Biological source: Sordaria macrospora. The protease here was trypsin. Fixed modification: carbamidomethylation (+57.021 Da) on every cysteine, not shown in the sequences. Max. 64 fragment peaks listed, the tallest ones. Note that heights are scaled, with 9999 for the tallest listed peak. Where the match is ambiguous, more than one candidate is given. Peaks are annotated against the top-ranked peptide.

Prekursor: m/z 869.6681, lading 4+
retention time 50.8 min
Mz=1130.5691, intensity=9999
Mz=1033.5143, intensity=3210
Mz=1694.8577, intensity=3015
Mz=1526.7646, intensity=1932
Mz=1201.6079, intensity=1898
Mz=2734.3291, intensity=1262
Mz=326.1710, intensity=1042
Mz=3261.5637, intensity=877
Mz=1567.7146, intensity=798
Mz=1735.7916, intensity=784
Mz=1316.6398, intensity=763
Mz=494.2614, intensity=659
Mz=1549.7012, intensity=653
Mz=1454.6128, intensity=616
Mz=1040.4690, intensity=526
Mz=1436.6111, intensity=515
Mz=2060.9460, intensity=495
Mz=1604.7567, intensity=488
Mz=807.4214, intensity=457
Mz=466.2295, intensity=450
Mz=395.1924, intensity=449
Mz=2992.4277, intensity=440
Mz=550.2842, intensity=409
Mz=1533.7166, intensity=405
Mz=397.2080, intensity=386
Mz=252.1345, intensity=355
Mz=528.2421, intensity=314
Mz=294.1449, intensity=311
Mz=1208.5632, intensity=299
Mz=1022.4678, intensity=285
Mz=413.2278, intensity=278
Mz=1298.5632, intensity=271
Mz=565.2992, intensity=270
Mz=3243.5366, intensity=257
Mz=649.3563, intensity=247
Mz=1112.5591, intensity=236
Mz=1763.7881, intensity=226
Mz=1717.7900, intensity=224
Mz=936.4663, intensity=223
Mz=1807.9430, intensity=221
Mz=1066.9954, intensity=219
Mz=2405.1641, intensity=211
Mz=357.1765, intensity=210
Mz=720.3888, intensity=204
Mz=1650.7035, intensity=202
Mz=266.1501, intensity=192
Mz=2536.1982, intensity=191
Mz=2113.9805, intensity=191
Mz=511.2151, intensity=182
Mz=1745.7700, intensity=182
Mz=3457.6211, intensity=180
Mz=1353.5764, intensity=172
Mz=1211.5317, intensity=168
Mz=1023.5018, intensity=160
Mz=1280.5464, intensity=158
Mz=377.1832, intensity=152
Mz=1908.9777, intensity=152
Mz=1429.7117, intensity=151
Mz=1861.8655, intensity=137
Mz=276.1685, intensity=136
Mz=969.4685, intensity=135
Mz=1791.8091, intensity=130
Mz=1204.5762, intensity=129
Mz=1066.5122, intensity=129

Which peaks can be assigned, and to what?
y10 at 1130.5691; y9 at 1033.5143; y16 at 1694.8577; y14 at 1526.7646; y11 at 1201.6079; y25 at 2734.3291; internal PLD at 326.1710; y31 at 3261.5637; y12 at 1316.6398; internal PAPLD at 494.2614; y7 at 807.4214; b5-H2O at 466.2295; b4-H2O at 395.1924; y28 at 2992.4277; y4 at 550.2842; internal APLD at 397.2080; internal PTASGN at 528.2421; b3-H2O at 294.1449; y3 at 413.2278; internal PAPLDA at 565.2992; y31-H2O at 3243.5366; y5 at 649.3563; y10-H2O at 1112.5591; b17-H2O at 1763.7881; y8 at 936.4663; y17 at 1807.9430; y22 at 2405.1641; internal PTAS at 357.1765; y6 at 720.3888; b16-H2O at 1650.7035; internal PAP at 266.1501; y23 at 2536.1982; y18 at 1908.9777; y13 at 1429.7117; y2 at 276.1685

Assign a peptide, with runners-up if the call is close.
(+42.01)-ATPTASGNPTMETEHTIPAPLDAPPESAVHHTR (very strong)

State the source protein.
Zn(2)-C6 fungal-type domain-containing protein (SMACR_02872, A0A8S8ZS50), residues 2 to 34.

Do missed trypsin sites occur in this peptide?
No, none.